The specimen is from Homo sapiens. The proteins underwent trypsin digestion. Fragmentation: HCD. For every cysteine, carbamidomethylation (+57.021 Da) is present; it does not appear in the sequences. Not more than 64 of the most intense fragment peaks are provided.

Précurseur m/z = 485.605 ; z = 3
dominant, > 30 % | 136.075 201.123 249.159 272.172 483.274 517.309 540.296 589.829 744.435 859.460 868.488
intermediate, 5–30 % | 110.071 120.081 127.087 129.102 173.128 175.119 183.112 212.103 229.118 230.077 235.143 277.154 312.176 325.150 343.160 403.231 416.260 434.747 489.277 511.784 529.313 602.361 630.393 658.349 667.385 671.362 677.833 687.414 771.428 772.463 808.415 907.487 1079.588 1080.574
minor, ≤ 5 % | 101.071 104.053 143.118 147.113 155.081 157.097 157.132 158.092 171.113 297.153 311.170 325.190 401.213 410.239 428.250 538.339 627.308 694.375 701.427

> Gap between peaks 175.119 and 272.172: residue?
The two peaks differ by 97.053; this matches proline (P), residue mass 97.053.

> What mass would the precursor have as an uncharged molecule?
1453.793 Da. Working: subtract the proton mass 1.00728 from the m/z, then multiply by 3.

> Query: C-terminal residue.
Arginine (R)

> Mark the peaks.
127.087 is int(GP-CO) | 129.102 is int(VG-CO) | 136.075 is immonium Y | 155.081 is int(GP) | 157.097 is int(VG) | 158.092 is y1-NH3 | 175.119 is y1 | 212.103 is int(GGP) | 249.159 is a2 | 272.172 is y2 | 277.154 is b2 | 311.170 is int(VGGP) | 401.213 is y3 | 434.747 is y7++ | 483.274 is y8++ | 511.784 is y9++ | 529.313 is y4 | 540.296 is y10++ | 589.829 is y11++ | 658.349 is y5 | 671.362 is y12++ | 694.375 is int(PPLEKE) | 771.428 is y6 | 868.488 is y7 | 1079.588 is y10

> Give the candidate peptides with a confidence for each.
LYVGGPPLEKEPR
Estimated confidence: high, 99%

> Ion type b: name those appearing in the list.
b2.

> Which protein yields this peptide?
DNA polymerase subunit gamma-1 (POLG, P54098), residues 362 to 374.

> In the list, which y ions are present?
y1, y2, y3, y4, y5, y6, y7, y8, y9, y10, y11 and y12.